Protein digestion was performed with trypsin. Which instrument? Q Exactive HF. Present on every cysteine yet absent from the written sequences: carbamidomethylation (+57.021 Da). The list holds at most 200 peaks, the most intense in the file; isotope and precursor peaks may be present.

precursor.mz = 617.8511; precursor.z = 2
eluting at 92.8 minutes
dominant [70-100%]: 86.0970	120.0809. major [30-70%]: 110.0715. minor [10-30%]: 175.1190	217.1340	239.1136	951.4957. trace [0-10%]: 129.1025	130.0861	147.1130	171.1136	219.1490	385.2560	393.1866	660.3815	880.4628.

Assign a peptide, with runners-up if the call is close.
1) LGIAGYGFAPLR (99%)

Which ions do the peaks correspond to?
175.1190: y1 +R, 385.2560: y3 +PL, 660.3815: y6 +GFA, 880.4628: y8 +GY, 951.4957: y9 +A, 171.1136: b2 +LG, 86.0970: imm(L/I), 120.0809: imm(F)